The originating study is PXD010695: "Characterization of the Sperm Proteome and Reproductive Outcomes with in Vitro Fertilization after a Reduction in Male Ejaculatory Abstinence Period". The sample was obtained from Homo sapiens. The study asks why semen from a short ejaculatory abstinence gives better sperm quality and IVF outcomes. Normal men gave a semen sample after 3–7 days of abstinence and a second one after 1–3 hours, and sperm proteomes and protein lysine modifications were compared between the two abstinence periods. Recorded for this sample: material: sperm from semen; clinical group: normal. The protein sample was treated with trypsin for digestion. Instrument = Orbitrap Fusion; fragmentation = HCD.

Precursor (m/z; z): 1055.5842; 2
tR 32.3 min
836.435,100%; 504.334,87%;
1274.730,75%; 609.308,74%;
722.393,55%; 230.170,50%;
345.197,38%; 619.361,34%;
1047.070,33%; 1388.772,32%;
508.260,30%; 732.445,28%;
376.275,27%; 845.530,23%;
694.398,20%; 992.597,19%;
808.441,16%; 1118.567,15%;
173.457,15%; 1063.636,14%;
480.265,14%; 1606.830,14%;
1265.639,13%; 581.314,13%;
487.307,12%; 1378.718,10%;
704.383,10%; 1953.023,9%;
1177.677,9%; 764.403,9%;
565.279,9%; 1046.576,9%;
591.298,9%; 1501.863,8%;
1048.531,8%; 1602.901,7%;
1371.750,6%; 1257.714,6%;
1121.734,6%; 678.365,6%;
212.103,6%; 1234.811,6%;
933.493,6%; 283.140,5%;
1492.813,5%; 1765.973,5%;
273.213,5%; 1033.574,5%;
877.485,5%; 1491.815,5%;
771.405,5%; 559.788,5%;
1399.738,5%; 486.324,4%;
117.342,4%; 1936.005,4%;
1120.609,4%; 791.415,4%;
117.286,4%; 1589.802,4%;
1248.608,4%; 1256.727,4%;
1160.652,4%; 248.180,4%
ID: [TMT6plex]-DYTINPNAFLLDQK[TMT6plex] (near certain)
Chemical formula: C91[13C]8H154N20[15N]2O28 | Calculated monoisotopic mass: 2109.1512 Da | Precursor error: +1.3 ppm | Share of listed intensity explained: 89% | Cleavages seen: 13 of 13 | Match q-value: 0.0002 | From protein: Calicin (CCIN, Q13939) | Position in protein: 543-556 | Observed mass: 2109.154 Da
Ions assigned: 836.44 [b5], 504.33 [y2], 1274.73 [y9], 609.31 [b3], 722.39 [b4], 230.17 [cleaved tag], 345.20 [b1], 619.36 [y3], 1047.07 [parent-NH3²⁺], 1388.77 [y10], 508.26 [b2], 732.45 [y4], 376.28 [y1], 845.53 [y5], 694.40 [a4], 992.60 [y6], 808.44 [a5], 1118.57 [b8], 1063.64 [y7], 480.27 [a2], 1606.83 [b12], 1265.64 [b9], 581.31 [a3], 487.31 [y2-NH3], 1378.72 [b10], 704.38 [b4-H2O], 1177.68 [y8], 1046.58 [parent-H2O²⁺], 591.30 [b3-H2O], 1501.86 [y11], 1602.90 [y12], 1371.75 [y10-NH3], 1257.71 [y9-NH3], 212.10 [internal NP], 933.49 [b6], 283.14 [internal PNA], 1492.81 [b11 13C], 1765.97 [y13], 1491.82 [b11], 486.32 [y2-H2O], 1589.80 [b12-NH3], 1248.61 [b9-NH3], 1256.73 [y9-H2O], 1160.65 [y8-NH3]